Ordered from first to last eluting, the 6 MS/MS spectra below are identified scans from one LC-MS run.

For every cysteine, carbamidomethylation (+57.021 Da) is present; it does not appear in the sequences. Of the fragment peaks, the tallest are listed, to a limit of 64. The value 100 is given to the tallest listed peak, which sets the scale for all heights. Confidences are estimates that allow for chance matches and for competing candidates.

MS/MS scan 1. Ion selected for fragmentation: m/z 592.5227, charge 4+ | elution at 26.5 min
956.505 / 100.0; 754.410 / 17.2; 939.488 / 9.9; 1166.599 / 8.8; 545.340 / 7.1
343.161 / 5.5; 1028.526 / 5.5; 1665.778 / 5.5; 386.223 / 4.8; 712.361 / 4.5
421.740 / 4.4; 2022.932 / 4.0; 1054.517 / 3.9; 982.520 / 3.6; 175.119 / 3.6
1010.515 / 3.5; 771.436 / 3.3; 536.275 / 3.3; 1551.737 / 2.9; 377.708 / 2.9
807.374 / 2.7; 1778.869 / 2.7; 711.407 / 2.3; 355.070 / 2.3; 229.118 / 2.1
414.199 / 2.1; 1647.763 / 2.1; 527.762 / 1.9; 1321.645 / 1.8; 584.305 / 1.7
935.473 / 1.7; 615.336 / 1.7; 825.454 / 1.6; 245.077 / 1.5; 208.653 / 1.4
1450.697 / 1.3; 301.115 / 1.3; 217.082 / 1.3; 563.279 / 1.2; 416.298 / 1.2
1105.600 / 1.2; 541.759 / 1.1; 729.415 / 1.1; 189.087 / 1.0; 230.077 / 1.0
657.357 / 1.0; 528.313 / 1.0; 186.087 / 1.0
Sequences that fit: {"AGSEDELNTEEEKKTAEETEK": "fairly confident"}
PTMs: none; Matched intensity: 10%; From protein: Chaperone protein HtpG (htpG, A0AAE6M825)
Peak labels:
807.374,y(7)
935.473,y(8)
1321.645,y(11)
1450.697,y(12)
1551.737,y(13)
1647.763,y(14)-H2O
1665.778,y(14)
1778.869,y(15)
2022.932,y(17)

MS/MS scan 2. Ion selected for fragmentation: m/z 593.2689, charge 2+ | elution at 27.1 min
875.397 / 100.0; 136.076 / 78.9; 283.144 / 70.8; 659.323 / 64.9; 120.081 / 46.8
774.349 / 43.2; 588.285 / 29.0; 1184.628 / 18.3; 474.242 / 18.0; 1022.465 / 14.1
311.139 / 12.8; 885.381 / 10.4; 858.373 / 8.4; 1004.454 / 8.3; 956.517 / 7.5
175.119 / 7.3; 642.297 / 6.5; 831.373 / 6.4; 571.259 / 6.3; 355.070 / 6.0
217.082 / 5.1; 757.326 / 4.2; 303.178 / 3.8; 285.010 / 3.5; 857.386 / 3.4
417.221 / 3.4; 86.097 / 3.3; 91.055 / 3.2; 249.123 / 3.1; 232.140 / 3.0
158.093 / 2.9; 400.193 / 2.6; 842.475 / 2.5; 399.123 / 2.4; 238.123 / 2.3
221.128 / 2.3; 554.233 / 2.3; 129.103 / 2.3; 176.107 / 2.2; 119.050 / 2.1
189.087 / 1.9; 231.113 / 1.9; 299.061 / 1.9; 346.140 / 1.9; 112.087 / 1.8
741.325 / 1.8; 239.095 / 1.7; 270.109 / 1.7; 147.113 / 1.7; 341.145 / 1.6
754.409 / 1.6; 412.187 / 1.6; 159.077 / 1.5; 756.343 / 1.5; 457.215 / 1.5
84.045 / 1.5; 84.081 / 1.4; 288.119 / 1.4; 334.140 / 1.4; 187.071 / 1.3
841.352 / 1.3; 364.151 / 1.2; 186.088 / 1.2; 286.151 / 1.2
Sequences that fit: {"YFTDANGNAGR": "confident"}
PTMs: none; Matched intensity: 86%
Peak labels:
112.087,imm(R-NH3)
120.081,imm(F)
136.076,imm(Y)
158.093,y(1)-NH3
159.077,int DA-CO
175.119,y(1)
186.088,int AN
187.071,int DA
189.087,int TD-CO
217.082,int TD
221.128,int FT-CO
231.113,int FT-H2O
232.140,y(2)
249.123,int FT
270.109,int TDA-H2O
283.144,a(2)
286.151,y(3)-NH3
288.119,int TDA
303.178,y(3)
311.139,b(2)
346.140,int FTD-H2O
364.151,int FTD
400.193,y(4)-NH3
412.187,b(3)
417.221,y(4)
457.215,y(5)-NH3
474.242,y(5)
571.259,y(6)-NH3
588.285,y(6)
642.297,y(7)-NH3
659.323,y(7)
756.343,y(8)-H2O
757.326,y(8)-NH3
774.349,y(8)
857.386,y(9)-H2O
858.373,y(9)-NH3
875.397,y(9)
1004.454,y(10)-H2O
1022.465,y(10)

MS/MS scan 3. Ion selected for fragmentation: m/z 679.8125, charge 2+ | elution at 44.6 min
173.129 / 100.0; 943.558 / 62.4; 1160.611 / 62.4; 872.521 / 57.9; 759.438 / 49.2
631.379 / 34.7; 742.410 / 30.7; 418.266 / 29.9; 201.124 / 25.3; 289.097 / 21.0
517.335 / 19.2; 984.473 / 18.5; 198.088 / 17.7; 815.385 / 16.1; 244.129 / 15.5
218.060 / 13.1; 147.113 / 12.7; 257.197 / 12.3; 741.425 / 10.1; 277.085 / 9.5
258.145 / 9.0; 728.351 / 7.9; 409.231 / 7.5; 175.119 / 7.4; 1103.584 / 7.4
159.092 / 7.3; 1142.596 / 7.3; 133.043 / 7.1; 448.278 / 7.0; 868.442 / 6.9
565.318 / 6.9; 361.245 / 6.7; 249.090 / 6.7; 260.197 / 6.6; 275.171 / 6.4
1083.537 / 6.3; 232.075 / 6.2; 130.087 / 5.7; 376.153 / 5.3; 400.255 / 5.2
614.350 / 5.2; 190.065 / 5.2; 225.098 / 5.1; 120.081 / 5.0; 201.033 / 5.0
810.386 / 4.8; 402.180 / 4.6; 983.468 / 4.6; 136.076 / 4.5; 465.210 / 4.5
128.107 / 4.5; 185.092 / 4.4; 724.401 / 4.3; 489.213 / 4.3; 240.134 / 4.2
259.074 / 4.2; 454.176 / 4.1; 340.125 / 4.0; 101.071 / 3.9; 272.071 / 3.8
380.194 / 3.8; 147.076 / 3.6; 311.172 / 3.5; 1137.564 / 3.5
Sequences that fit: {"M(+15.99)EVDGTFDSLTK": "fairly confident"}
PTMs: oxidation on M1; Matched intensity: 9%; From protein: Small ribosomal subunit protein uS2 (rpsB, A0A0B7GX46)
Peak labels:
120.081,imm(F)
130.087,y(1)-NH3
147.113,y(1)
249.090,a(2)
259.074,b(2)-H2O
277.085,b(2)
361.245,y(3)
376.153,b(3)
448.278,y(4)
868.442,y(8)
983.468,y(9)

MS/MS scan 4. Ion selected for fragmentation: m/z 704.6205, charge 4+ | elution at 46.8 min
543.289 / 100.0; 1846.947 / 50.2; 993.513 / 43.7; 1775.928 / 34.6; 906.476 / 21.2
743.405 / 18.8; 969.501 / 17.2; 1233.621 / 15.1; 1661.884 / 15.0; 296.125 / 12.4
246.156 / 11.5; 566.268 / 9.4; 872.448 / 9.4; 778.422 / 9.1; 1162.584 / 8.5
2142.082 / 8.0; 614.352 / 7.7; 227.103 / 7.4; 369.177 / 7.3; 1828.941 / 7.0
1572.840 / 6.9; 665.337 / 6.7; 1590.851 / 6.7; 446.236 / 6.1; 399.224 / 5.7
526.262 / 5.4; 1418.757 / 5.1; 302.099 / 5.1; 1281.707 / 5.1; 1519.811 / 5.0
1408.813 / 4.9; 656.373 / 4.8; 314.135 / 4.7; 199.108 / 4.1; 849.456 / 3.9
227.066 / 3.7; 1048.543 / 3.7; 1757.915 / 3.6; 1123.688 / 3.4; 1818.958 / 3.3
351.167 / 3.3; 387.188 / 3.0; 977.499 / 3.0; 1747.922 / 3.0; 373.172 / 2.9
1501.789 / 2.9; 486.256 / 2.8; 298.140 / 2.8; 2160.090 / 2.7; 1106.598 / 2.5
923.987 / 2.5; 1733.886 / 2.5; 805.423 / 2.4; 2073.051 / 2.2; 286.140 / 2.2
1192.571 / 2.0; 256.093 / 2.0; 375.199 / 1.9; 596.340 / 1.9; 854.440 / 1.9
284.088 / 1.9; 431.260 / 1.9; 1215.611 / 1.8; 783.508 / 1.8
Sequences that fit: {"IGIDSKPLSVEAAHTAANAPESIPAEAR": "confident"}
PTMs: none; Matched intensity: 61%
Peak labels:
199.108,int PE-CO
227.103,int PE
246.156,y(2)
286.140,int GID
296.125,int PES-H2O
298.140,int APE
314.135,int PES
369.177,int PAEA
373.172,int GIDS
375.199,y(3)
387.188,int SVEA
399.224,b(4)
446.236,y(4)
486.256,b(5)
526.262,y(5)-NH3
543.289,y(5)
596.340,b(6)-H2O
614.352,b(6)
656.373,y(6)
743.405,y(7)
854.440,y(8)-H2O
872.448,y(8)
923.987,b(19)^2
969.501,y(9)
1281.707,b(13)
1418.757,b(14)
1501.789,b(15)-H2O
1519.811,b(15)
1572.840,b(16)-H2O
1590.851,b(16)
1661.884,b(17)
1757.915,b(18)-H2O
1775.928,b(18)
1828.941,b(19)-H2O
2073.051,b(21)
2142.082,b(22)-H2O
2160.090,b(22)

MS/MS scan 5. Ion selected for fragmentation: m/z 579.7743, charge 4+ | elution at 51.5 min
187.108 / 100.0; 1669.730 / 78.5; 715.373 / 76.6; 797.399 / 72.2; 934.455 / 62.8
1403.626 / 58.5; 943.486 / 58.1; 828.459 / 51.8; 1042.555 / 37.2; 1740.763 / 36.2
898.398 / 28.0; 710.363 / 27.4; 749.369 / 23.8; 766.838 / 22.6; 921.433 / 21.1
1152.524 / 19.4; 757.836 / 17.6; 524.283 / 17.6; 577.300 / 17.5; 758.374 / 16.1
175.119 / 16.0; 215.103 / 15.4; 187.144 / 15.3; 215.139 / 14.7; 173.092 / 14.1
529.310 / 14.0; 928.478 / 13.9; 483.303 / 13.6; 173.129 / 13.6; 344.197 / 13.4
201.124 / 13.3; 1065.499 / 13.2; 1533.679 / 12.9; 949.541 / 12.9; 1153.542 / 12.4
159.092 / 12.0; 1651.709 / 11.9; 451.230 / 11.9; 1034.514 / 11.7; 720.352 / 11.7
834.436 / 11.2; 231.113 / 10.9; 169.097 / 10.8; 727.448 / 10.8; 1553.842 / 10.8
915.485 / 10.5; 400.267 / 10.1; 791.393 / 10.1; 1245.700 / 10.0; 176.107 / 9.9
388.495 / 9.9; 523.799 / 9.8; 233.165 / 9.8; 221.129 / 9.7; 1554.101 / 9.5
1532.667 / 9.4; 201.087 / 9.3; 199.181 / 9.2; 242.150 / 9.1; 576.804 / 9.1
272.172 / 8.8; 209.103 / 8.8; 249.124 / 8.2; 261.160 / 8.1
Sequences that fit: {"DVFTLAHEGGHSMHSWYSVR": "confident"}
PTMs: none; Matched intensity: 52%; From protein: Oligopeptidase F (pepF, A0A0B7GXV6)
Peak labels:
159.092,imm(W)
175.119,y(1)
187.108,a(2)
187.144,int TL-CO
209.103,int AH
215.103,b(2)
215.139,int TL
221.129,int FT-CO
231.113,int FT-H2O
249.124,int FT
344.197,y(3)-NH3
451.230,int LAHE
524.283,y(4)
710.363,y(5)
757.836,y(13)-H2O^2
766.838,y(13)^2
797.399,y(6)
934.455,y(7)
1065.499,y(8)
1152.524,y(9)
1403.626,y(12)
1532.667,y(13)
1533.679,y(13) M+1
1651.709,y(14)-H2O
1669.730,y(14)
1740.763,y(15)
Probable second peptide in the scan: AENSDKLYILQVDIGEEKPR (4+), giving b(2) 201.087, y(2) 272.172, y(3) 400.267, y(4) 529.310, y(6) 715.373, y(7) 828.459, b(8) 921.433, y(8) 943.486, b(9) 1034.514, y(9) 1042.555

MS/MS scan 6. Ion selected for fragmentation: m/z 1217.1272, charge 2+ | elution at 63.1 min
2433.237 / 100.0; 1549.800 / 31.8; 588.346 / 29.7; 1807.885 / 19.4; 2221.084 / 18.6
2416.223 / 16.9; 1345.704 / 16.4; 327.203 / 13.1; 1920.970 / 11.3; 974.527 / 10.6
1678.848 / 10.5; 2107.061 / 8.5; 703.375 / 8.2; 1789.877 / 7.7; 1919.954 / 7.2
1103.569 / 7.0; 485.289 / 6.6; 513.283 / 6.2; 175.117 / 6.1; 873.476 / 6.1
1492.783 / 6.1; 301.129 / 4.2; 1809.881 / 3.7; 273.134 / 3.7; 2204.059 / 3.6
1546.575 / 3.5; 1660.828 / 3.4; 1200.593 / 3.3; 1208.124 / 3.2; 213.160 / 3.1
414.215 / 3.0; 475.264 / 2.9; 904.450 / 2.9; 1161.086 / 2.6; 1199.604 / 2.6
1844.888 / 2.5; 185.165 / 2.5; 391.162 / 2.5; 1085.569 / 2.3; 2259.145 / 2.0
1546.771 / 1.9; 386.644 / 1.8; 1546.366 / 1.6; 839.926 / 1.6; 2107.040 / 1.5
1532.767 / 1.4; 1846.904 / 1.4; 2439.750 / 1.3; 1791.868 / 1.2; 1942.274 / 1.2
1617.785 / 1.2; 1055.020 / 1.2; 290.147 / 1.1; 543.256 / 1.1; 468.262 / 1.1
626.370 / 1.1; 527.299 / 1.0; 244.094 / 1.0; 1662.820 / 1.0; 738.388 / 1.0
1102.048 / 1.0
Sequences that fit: {"IVNWLEEGFKNETGIDLGKDR": "confident"}
PTMs: none; Matched intensity: 86%; From protein: Chaperone protein DnaK (dnaK, A0A0B7GVT9)
Peak labels:
175.117,y(1)
185.165,a(2)
213.160,b(2)
244.094,int NE
273.134,int NW-CO
290.147,y(2)
301.129,int NW
327.203,b(3)
414.215,int NWL
475.264,y(4)
485.289,a(4)
513.283,b(4)
543.256,int NWLE
588.346,y(5)
626.370,b(5)
703.375,y(6)
738.388,b(6)-NH3
839.926,y(15)^2
873.476,y(8)
904.450,y(16)^2
974.527,y(9)
1085.569,y(10)-H2O
1102.048,y(19)-H2O^2
1103.569,y(10)
1199.604,b(10)-NH3
1200.593,y(11)-NH3
1208.124,precursor-H2O^2
1345.704,y(12)
1492.783,y(13)
1532.767,y(14)-NH3
1549.800,y(14)
1617.785,b(14)
1660.828,y(15)-H2O
1678.848,y(15)
1789.877,y(16)-H2O
1807.885,y(16)
1920.970,y(17)
2107.040,y(18)
2204.059,y(19)-NH3
2221.084,y(19)
2259.145,b(20)
2433.237,precursor

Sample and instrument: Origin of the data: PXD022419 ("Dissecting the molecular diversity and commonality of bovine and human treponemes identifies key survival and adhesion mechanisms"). Experimental condition: organism: Treponema phagedenis; material: cell pellet. The peptides result from digestion with trypsin. MS instrument: Q Exactive.